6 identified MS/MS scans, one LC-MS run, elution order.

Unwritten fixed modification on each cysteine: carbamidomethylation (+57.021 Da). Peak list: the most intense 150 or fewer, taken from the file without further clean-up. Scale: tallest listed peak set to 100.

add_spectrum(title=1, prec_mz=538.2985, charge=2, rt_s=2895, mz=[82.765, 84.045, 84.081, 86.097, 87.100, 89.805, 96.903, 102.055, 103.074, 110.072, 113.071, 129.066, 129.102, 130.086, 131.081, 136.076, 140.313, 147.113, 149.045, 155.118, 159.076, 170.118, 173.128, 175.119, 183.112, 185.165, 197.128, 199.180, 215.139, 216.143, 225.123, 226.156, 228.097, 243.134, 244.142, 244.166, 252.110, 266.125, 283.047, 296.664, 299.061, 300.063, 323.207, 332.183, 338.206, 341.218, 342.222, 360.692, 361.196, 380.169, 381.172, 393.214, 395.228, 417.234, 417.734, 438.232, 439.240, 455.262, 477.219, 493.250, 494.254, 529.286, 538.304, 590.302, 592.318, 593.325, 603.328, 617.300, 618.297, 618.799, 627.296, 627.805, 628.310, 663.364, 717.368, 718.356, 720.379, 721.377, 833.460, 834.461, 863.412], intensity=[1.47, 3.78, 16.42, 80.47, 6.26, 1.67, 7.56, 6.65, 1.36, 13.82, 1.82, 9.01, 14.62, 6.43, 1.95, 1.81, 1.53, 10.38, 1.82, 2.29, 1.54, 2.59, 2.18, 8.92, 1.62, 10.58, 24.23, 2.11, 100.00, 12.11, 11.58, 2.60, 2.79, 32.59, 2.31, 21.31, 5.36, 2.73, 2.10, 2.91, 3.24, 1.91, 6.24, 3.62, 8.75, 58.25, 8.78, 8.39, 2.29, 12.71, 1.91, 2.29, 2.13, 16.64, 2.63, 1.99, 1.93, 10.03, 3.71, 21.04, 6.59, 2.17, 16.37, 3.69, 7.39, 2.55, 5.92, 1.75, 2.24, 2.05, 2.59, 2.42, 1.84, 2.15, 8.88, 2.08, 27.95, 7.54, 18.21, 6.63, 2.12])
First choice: EILGAHNPPK
Probability: 0.99
Matched intensity: 79%
Annotated peaks: 215.139 is a2 | 86.097 is Imm-L/I | 341.218 is y3 | 243.134 is b2 | 720.379 is y7 | 244.166 is y2 | 833.460 is y8 | 417.234 is y8^2 | 84.081 is Imm-K-NH3 | 129.102 is y1-H2O | 110.072 is Imm-H | 380.169 is int. GAHN | 216.143 is a2+i | 225.123 is b2-H2O | 147.113 is y1 | 455.262 is y4 | 129.066 is int. GA | 717.368 is b7-H2O | 342.222 is y3+i | 338.206 is b3-H2O | 360.692 is y7^2 | 721.377 is y7+i | 592.318 is y5 | 102.055 is a1 | 834.461 is y8+i | 130.086 is y1-NH3 | 87.100 is Imm-L/I+i | 323.207 is y3-H2O | 603.328 is b6-H2O | 252.110 is int. HN | 84.045 is Imm-E-H2O | 332.183 is y6^2 | 296.664 is y5^2 | 266.125 is int. GAH | 417.734 is y8^2+i | 226.156 is y2-H2O | 593.325 is y5+i | 361.196 is y7^2+i | 663.364 is y6 | 395.228 is b4-H2O | 718.356 is b7-NH3 | 438.232 is y4-NH3 | 381.172 is int. GAHN+i

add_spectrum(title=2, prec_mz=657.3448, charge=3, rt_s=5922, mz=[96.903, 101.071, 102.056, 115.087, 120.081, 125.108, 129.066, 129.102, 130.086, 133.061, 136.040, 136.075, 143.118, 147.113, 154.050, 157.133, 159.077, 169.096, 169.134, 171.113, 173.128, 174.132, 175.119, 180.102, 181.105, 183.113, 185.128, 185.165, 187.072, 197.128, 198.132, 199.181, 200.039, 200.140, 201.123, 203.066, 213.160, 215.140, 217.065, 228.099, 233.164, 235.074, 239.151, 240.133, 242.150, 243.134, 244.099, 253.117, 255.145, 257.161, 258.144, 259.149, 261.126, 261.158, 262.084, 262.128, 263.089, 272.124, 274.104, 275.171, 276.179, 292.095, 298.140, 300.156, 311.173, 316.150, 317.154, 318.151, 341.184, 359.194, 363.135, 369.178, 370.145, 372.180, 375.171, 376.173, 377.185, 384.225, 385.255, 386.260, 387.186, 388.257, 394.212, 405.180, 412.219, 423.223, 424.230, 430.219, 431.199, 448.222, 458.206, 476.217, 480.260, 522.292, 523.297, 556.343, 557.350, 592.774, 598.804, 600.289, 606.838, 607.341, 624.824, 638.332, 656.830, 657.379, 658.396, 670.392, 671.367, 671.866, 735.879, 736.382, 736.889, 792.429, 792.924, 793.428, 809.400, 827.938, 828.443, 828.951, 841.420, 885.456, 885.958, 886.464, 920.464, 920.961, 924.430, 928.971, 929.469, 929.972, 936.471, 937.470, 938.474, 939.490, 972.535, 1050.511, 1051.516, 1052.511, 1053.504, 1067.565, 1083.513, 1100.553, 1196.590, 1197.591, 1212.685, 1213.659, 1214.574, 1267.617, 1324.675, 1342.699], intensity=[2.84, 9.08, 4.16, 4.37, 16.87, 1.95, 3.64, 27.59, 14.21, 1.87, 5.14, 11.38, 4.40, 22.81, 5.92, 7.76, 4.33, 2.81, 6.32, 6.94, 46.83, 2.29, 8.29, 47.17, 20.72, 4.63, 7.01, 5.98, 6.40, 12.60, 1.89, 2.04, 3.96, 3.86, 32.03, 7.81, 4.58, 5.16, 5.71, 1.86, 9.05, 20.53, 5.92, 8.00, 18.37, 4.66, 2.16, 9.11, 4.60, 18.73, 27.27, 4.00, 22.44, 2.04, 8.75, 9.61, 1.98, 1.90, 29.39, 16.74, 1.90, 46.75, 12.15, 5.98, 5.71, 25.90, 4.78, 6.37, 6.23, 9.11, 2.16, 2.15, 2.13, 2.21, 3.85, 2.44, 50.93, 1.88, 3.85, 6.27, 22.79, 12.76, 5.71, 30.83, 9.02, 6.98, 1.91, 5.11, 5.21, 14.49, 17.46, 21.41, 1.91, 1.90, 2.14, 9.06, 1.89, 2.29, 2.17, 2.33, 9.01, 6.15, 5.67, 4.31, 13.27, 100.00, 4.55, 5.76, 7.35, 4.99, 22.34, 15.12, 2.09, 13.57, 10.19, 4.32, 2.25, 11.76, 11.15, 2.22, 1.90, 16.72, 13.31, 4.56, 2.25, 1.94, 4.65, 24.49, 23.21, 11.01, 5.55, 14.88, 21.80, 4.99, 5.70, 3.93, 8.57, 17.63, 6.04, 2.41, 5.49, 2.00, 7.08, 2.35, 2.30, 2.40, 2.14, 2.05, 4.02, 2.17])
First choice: ISDAIEEGTIRDNPAIQK
Probability: 0.99
Matched intensity: 40%
Annotated peaks: 173.128 is a2 | 201.123 is b2 | 274.104 is int. SDA | 129.102 is y1-H2O | 258.144 is y2-NH3 | 316.150 is b3 | 928.971 is y17^2 | 929.469 is y17^2+i | 147.113 is y1 | 387.186 is b4 | 735.879 is y13^2 | 257.161 is y2-H2O | 275.171 is y2 | 885.456 is y16^2 | 736.382 is y13^2+i | 130.086 is y1-NH3 | 792.429 is y14^2 | 885.958 is y16^2+i | 388.257 is y3 | 298.140 is b3-H2O | 827.938 is y15^2 | 828.443 is y15^2+i | 929.972 is y17^2+2i | 792.924 is y14^2+i | 359.194 is a4 | 101.071 is Imm-Q | 556.343 is y5 | 606.838 is y11^2 | 671.367 is y12^2 | 607.341 is y11^2+i | 300.156 is int. DAI | 670.392 is y6 | 671.866 is y12^2+i | 317.154 is b3+i | 183.113 is b2-H2O | 886.464 is y16^2+2i | 793.428 is y14^2+2i | 102.056 is Imm-E | 1324.675 is y12-NH3 | 259.149 is y2-NH3+i | 1212.685 is y11 | 174.132 is a2+i | 920.464 is y17-NH3^2 | 828.951 is y15^2+2i | 372.180 is int. IEE | 369.178 is b4-H2O | 736.889 is y13^2+2i | 920.961 is y17-NH3^2+i | 557.350 is y5+i
Apparently also in the isolation window: IM(+15.99)NPTTDVFEK [z=2] - 261.126 is b2 | 375.171 is b3 | 423.223 is y3 | 522.292 is y4 | 936.471 is y8 | 1050.511 is y9

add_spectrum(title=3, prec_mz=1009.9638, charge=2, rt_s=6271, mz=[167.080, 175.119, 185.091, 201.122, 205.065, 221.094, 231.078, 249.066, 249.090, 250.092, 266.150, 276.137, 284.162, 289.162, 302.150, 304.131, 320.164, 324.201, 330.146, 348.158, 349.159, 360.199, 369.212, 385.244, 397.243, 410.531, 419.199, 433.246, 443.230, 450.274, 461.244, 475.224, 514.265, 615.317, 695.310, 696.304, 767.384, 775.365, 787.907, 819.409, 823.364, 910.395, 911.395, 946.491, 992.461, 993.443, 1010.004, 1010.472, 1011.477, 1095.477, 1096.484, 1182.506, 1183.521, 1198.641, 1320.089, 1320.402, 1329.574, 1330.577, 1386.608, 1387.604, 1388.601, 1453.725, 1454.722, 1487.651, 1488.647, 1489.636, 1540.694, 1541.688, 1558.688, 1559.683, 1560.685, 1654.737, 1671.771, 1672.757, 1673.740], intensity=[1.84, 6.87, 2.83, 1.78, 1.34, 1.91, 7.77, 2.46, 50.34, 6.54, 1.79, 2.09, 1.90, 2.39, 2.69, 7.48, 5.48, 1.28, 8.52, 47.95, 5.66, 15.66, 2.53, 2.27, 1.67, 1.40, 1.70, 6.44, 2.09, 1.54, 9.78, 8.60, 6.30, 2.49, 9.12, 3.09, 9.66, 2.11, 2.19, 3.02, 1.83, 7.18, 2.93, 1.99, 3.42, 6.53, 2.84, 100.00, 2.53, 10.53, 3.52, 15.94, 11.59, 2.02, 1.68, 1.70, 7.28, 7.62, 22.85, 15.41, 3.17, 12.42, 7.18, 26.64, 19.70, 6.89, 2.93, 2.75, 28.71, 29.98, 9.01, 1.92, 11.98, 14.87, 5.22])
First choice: M(+15.99)TVIATGFSGQSQGYDANR
Probability: 0.99
Matched intensity: 66%
Annotated peaks: 249.090 is b2 | 348.158 is b3 | 1559.683 is y15+i | 1558.688 is y15 | 1487.651 is y14 | 1386.608 is y13 | 1488.647 is y14+i | 1182.506 is y11 | 360.199 is y3 | 1387.604 is y13+i | 1671.771 is y16 | 1095.477 is y10 | 461.244 is b4 | 695.310 is y6 | 1560.685 is y15+2i | 475.224 is y4 | 330.146 is b3-H2O | 231.078 is b2-H2O | 1330.577 is y12+i | 1329.574 is y12 | 910.395 is y8 | 175.119 is y1 | 250.092 is b2+i | 433.246 is a4 | 514.265 is b5-H2O | 349.159 is b3+i | 320.164 is a3 | 1096.484 is y10+i | 1388.601 is y13+2i | 819.409 is b8-H2O | 911.395 is y8+i | 185.091 is b2-CH4SO | 615.317 is b6-H2O | 289.162 is y2 | 385.244 is int. TVIA | 443.230 is b4-H2O | 1654.737 is y16-NH3 | 221.094 is a2 | 284.162 is b3-CH4SO | 823.364 is y7 | 201.122 is int. TV | 397.243 is b4-CH4SO

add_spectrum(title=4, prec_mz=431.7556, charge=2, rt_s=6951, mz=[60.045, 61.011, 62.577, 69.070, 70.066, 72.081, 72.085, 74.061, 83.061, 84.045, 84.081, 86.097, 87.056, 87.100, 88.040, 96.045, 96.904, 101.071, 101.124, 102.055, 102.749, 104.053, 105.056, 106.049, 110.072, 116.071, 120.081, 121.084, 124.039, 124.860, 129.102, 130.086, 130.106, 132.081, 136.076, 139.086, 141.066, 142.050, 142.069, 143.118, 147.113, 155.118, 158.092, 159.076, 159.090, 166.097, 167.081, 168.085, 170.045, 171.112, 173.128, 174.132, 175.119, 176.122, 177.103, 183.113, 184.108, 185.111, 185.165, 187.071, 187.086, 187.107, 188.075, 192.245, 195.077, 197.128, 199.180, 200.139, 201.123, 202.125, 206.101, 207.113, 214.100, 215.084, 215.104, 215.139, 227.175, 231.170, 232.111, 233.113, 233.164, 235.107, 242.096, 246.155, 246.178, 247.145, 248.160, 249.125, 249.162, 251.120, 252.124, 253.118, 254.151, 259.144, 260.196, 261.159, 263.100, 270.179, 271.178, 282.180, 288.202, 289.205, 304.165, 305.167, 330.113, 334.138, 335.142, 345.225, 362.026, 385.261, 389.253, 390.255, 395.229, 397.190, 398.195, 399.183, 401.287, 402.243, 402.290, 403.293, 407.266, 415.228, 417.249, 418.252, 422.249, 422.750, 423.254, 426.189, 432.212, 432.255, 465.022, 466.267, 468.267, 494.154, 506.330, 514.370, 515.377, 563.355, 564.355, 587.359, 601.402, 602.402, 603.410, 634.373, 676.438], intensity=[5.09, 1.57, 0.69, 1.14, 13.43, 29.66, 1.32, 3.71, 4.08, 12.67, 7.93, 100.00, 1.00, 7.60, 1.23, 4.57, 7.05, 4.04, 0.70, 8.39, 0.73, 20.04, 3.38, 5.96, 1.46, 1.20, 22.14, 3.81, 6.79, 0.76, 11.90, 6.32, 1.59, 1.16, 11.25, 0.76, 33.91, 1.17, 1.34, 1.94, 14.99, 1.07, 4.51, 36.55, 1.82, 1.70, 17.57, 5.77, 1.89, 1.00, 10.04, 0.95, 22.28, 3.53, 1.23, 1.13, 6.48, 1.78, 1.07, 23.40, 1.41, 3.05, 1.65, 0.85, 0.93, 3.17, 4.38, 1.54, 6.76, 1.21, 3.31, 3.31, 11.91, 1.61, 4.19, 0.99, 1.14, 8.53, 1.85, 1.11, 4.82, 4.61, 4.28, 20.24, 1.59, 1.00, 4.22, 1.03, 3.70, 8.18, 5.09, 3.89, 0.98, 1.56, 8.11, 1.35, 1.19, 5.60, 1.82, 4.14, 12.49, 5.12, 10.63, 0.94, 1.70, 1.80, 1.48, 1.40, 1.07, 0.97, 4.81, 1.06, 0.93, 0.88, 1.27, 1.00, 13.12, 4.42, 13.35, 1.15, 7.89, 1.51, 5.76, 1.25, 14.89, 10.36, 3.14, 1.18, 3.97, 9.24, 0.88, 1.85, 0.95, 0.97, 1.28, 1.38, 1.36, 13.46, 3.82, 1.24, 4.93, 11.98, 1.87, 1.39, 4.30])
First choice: GELGVFIK
Probability: 0.99
Matched intensity: 42%
Annotated peaks: 86.097 is Imm-L/I | 159.076 is a2 | 72.081 is Imm-V | 187.071 is b2 | 120.081 is Imm-F | 147.113 is y1 | 563.355 is y5 | 84.045 is Imm-E-H2O | 129.102 is y1-H2O | 304.165 is int. GVF | 102.055 is Imm-E | 260.196 is y2 | 84.081 is Imm-K-NH3 | 407.266 is y3 | 87.100 is Imm-L/I+i | 130.086 is y1-NH3 | 417.249 is int. LGVF | 270.179 is int. LGV | 389.253 is y3-H2O | 676.438 is y6 | 282.180 is y5^2 | 564.355 is y5+i | 121.084 is Imm-F+i | 188.075 is b2+i | 130.106 is y1-H2O+i | 506.330 is y4 | 418.252 is int. LGVF+i | 390.255 is y3-H2O+i | 305.167 is int. GVF+i

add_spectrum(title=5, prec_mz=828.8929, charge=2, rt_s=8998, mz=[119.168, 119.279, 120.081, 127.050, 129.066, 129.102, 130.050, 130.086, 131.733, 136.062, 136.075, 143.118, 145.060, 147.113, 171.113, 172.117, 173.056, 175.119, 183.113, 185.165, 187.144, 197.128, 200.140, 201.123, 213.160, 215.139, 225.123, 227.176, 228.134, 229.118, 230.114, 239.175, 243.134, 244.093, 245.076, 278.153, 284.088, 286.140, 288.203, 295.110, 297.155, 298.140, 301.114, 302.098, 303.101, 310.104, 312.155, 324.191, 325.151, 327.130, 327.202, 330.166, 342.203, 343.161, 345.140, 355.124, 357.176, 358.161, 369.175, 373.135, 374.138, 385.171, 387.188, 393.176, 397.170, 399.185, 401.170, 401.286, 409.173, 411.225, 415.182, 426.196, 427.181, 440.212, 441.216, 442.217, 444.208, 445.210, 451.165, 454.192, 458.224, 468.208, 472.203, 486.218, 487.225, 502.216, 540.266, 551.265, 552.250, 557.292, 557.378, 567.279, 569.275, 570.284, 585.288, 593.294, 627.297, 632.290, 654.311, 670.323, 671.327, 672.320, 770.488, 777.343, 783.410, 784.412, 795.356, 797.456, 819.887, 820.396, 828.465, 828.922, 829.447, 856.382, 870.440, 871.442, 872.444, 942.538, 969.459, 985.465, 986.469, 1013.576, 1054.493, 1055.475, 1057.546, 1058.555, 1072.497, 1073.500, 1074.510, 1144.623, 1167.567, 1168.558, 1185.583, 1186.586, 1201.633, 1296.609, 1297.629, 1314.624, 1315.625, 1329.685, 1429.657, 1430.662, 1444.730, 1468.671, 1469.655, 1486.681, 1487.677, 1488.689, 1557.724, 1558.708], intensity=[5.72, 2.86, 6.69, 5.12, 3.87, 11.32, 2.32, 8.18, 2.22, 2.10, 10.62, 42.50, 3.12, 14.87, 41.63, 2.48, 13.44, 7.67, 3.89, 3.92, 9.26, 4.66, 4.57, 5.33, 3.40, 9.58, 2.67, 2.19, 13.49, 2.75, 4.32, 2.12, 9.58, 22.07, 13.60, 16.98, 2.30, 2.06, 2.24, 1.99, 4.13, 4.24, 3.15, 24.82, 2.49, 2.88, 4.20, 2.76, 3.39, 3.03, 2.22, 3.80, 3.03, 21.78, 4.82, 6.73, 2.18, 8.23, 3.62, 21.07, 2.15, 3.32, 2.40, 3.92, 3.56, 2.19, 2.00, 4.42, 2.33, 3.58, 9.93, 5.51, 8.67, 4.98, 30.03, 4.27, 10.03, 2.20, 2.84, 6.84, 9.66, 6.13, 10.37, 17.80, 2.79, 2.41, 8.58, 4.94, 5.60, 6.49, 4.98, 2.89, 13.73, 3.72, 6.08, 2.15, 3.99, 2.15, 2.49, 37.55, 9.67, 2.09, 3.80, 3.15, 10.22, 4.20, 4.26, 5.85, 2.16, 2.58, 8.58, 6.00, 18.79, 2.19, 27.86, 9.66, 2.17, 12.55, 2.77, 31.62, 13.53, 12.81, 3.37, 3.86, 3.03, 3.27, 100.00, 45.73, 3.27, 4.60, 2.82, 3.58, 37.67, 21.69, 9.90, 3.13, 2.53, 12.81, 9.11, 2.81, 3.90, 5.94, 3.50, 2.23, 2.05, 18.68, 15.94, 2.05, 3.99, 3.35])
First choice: VAGDELSDSITQYMK
Probability: 0.99
Matched intensity: 75%
Annotated peaks: 1072.497 is y9 | 1073.500 is y9+i | 143.118 is a2 | 171.113 is b2 | 1185.583 is y10 | 670.323 is y5 | 985.465 is y8 | 441.216 is y3 | 870.440 is y7 | 302.098 is int. GDE | 244.093 is int. AGD | 343.161 is b4 | 1186.586 is y10+i | 373.135 is int. AGDE | 1486.681 is y13 | 278.153 is y2 | 1487.677 is y13+i | 147.113 is y1 | 569.275 is y4 | 245.076 is int. DE | 986.469 is y8+i | 228.134 is b3 | 173.056 is int. GD | 1314.624 is y11 | 129.102 is y1-H2O | 136.075 is Imm-Y | 472.203 is b5 | 783.410 is y6 | 444.208 is a5 | 415.182 is int. GDEL | 671.327 is y5+i | 871.442 is y7+i | 215.139 is int. IT | 243.134 is int. EL | 187.144 is int. IT-CO | 1315.625 is y11+i | 358.161 is int. DEL | 130.086 is y1-NH3 | 454.192 is b5-H2O | 557.292 is a6 | 585.288 is b6 | 1430.662 is y12+i | 552.250 is y4-NH3 | 201.123 is int. LS | 551.265 is y4-H2O | 197.128 is int. IT-H2O | 200.140 is a3 | 230.114 is int. TQ | 442.217 is y3+i | 784.412 is y6+i | 312.155 is int. ELS-H2O | 393.176 is int. TQY | 1429.657 is y12 | 183.113 is int. LS-H2O | 129.066 is int. AG | 1055.475 is y9-NH3 | 330.166 is int. ELS | 570.284 is y4+i | 1168.558 is y10-NH3 | 325.151 is b4-H2O | 1054.493 is y9-H2O | 1074.510 is y9+2i | 1296.609 is y11-H2O | 145.060 is int. GD-CO | 567.279 is b6-H2O | 1167.567 is y10-H2O | 969.459 is b10-H2O | 225.123 is int. EL-H2O | 303.101 is int. GDE+i | 654.311 is b7-H2O | 172.117 is b2+i | 284.088 is int. GDE-H2O | 1468.671 is y13-H2O | 445.210 is a5+i | 872.444 is y7+2i | 819.887 is parent-H2O^2 | 593.294 is y10^2 | 374.138 is int. AGDE+i | 672.320 is b7 | 1488.689 is y13+2i | 1469.655 is y13-NH3 | 295.110 is int. YM

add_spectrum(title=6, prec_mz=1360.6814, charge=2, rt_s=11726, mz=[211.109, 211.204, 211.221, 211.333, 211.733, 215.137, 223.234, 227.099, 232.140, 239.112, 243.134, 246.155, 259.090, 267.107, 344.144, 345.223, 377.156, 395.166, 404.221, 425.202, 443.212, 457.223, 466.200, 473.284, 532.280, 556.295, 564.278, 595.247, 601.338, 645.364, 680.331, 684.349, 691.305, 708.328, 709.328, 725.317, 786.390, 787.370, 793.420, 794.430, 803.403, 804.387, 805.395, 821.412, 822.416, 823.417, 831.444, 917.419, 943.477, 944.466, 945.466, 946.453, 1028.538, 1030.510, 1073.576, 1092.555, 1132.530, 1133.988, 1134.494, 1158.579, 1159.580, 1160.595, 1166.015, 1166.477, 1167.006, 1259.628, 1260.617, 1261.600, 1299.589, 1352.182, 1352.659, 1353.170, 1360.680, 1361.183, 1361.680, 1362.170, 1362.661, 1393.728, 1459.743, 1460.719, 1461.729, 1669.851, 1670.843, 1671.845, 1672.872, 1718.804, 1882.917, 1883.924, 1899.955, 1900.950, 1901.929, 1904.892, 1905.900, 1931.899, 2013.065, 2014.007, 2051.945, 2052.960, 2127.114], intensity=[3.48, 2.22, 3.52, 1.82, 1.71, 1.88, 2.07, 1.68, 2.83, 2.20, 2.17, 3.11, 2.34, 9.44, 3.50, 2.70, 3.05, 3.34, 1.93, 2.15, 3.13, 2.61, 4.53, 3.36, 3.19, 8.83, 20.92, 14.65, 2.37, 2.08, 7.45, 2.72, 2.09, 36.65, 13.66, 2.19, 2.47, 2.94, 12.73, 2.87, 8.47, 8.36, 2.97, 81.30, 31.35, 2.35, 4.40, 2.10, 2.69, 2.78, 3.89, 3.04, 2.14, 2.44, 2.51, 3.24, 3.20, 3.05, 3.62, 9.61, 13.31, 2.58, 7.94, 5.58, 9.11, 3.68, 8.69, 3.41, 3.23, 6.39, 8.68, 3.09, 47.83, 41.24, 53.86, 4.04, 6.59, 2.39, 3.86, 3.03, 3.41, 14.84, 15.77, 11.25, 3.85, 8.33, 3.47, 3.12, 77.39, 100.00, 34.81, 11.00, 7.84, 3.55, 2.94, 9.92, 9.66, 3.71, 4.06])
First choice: HEQAELIPANNETSLLEWLQATGR
Probability: 0.99
Matched intensity: 64%
Annotated peaks: 1900.950 is y17+i | 821.412 is b7 | 1899.955 is y17 | 1361.680 is parent^2+2i | 1360.680 is parent^2 | 1361.183 is parent^2+i | 708.328 is b6 | 822.416 is b7+i | 595.247 is b5 | 709.328 is b6+i | 793.420 is a7 | 267.107 is b2 | 803.403 is b7-H2O | 804.387 is b7-NH3 | 680.331 is a6 | 1352.182 is parent-NH3^2 | 466.200 is b4 | 831.444 is y7 | 1362.170 is parent^2+3i | 945.466 is b17^2 | 1882.917 is y17-NH3 | 395.166 is b3 | 532.280 is y5 | 1883.924 is y17-NH3+i | 377.156 is b3-H2O | 805.395 is b7-NH3+i | 2013.065 is y18 | 794.430 is a7+i | 232.140 is y2 | 943.477 is y8-NH3 | 1073.576 is y9 | 823.417 is b7+2i | 239.112 is a2 | 243.134 is int. EL | 691.305 is b6-NH3 | 645.364 is y6 | 404.221 is y4 | 215.137 is int. EL-CO

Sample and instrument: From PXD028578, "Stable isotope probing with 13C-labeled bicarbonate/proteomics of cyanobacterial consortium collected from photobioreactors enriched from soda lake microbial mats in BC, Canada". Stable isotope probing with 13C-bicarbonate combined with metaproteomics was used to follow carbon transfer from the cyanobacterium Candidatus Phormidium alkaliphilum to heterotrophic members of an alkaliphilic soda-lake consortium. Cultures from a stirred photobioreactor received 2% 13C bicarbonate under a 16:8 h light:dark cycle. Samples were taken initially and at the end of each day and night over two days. The sample: organism: cyanobacterial consortium (Candidatus Phormidium alkaliphilum with heterotrophic bacteria); material: cell pellet; treatment: 13C-bicarbonate (2% 13C); setting: stirred photobioreactor, 16:8 h light:dark. enzyme=trypsin. Instrument used: Q Exactive. Fragmentation used: HCD.